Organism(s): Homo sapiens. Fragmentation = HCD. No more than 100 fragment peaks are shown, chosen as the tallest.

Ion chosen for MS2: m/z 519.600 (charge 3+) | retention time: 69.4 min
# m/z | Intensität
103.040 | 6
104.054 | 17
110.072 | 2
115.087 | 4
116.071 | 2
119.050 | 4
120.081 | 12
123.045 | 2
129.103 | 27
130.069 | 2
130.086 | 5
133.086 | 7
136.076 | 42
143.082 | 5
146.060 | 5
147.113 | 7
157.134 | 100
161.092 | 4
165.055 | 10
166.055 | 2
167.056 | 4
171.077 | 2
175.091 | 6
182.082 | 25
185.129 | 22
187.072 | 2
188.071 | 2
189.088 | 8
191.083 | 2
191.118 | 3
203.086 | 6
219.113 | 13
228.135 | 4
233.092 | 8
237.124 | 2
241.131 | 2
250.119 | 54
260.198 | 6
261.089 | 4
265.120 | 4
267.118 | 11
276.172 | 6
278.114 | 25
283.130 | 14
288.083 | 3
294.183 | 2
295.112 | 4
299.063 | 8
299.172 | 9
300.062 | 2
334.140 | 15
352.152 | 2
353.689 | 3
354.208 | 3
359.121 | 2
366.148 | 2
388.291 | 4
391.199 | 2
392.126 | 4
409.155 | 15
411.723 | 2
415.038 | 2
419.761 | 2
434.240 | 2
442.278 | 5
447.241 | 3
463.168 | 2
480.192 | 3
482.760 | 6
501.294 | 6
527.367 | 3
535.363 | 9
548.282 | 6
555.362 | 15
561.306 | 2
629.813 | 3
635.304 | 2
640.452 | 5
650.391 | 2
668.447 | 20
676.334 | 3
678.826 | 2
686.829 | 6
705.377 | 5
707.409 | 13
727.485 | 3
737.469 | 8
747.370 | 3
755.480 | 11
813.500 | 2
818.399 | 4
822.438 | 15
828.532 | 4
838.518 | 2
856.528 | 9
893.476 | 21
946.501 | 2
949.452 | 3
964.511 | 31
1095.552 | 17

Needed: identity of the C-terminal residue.
K (lysine).

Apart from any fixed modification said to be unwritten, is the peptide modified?
No reportable modification.

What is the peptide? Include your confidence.
AINYMAADGDFKIK [99%]

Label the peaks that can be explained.
y1 at 147.11 | y2 at 260.20 | y3 at 388.29 | y4 at 535.36 | y5 at 650.39 | y6 at 707.41 | y6²⁺ at 354.21 | y7 at 822.44 | y7²⁺ at 411.72 | y8 at 893.48 | y8²⁺ at 447.24 | y9 at 964.51 | y9²⁺ at 482.76 | y10 at 1095.55 | y10²⁺ at 548.28 | y11²⁺ at 629.81 | y12²⁺ at 686.83 | b2 at 185.13 | b3 at 299.17 | y1-H2O at 129.10 | y1-NH3 at 130.09 | y9-H2O at 946.50 | a2 at 157.13 | int(AA-CO) at 115.09 | int(AA) at 143.08 | int(MA-CO) at 175.09 | int(AD) at 187.07 | int(MA) at 203.09 | int(IN) at 228.14 | int(NY-CO) at 250.12 | int(YM-CO) at 267.12 | int(FK) at 276.17 | int(NY) at 278.11 | int(DGD) at 288.08 | int(YM) at 295.11 | int(ADGD) at 359.12 | int(YMA) at 366.15 | int(INY) at 391.20 | int(NYM) at 409.16 | int(NYMA) at 480.19 | immonium M at 104.05 | immonium F at 120.08 | immonium Y at 136.08

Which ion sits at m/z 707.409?
The peak at m/z 707.409 belongs to y6, i.e. the last 6 residues (GDFKIK), charge 1+.

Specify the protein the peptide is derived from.
Galectin-1 (LGALS1, P09382), residues 117 to 130.

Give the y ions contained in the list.
y1, y2, y3, y4, y5, y6, y7, y8, y9, y10, y11 and y12.